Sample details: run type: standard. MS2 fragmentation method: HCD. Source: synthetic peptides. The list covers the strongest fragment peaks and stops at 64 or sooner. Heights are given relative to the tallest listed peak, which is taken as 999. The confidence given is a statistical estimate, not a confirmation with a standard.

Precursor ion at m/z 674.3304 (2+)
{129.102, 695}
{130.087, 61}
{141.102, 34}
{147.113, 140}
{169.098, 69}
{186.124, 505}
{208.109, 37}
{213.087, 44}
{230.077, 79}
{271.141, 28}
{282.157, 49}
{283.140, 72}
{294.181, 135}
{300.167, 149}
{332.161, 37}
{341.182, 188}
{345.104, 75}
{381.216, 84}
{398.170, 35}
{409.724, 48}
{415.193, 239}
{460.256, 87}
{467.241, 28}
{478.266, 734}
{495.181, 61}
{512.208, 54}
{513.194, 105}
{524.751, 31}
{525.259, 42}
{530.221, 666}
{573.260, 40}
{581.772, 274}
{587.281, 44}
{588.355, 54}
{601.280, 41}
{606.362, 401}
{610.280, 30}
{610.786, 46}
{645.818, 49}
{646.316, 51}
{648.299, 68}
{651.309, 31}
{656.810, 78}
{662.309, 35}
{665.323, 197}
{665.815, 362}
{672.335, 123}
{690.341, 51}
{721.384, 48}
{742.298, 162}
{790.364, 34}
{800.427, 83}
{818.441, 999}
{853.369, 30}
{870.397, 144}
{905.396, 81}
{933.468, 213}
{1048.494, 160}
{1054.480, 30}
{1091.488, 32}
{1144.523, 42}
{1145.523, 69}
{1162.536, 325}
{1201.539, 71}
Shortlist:
  GKNDDPDKPSFK: 0.99
Modified residues: none
Molecular formula: C58H90N16O21
Calculated mass: 1346.6466 Da
Precursor error: -0.3 ppm
Intensity explained: 91%
Cleavages seen: 11 of 11
Residues whose order the peaks leave open: none
Peak labels:
{129.102, 695} y(1)-H2O
{130.087, 61} y(1)-NH3
{141.102, 34} none
{147.113, 140} y(1)
{169.098, 69} b(2)-NH3
{186.124, 505} b(2)
{208.109, 37} none
{213.087, 44} internal DP
{230.077, 79} internal ND
{271.141, 28} none
{282.157, 49} b(3)-H2O
{283.140, 72} b(3)-NH3
{294.181, 135} y(2)
{300.167, 149} b(3)
{332.161, 37} internal PSF
{341.182, 188} internal PDK
{345.104, 75} internal NDD
{381.216, 84} y(3)
{398.170, 35} b(4)-NH3
{409.724, 48} y(7)(2+)
{415.193, 239} b(4)
{460.256, 87} y(4)-H2O
{467.241, 28} y(8)(2+)
{478.266, 734} y(4)
{495.181, 61} none
{512.208, 54} b(5)-H2O
{513.194, 105} b(5)-NH3
{524.751, 31} y(9)(2+)
{525.259, 42} none
{530.221, 666} b(5)
{573.260, 40} y(10)-NH3(2+)
{581.772, 274} y(10)(2+)
{587.281, 44} none
{588.355, 54} y(5)-H2O
{601.280, 41} b(11)(2+)
{606.362, 401} y(5)
{610.280, 30} none
{610.786, 46} none
{645.818, 49} y(11)(2+)
{646.316, 51} y(11)(2+) 13C
{648.299, 68} none
{651.309, 31} none
{656.810, 78} none
{662.309, 35} none
{665.323, 197} precursor-H2O(2+)
{665.815, 362} precursor-NH3(2+)
{672.335, 123} internal PDKPSF
{690.341, 51} none
{721.384, 48} y(6)
{742.298, 162} b(7)
{790.364, 34} none
{800.427, 83} y(7)-H2O
{818.441, 999} y(7)
{853.369, 30} b(8)-NH3
{870.397, 144} b(8)
{905.396, 81} none
{933.468, 213} y(8)
{1048.494, 160} y(9)
{1054.480, 30} b(10)
{1091.488, 32} none
{1144.523, 42} y(10)-H2O
{1145.523, 69} none
{1162.536, 325} y(10)
{1201.539, 71} b(11)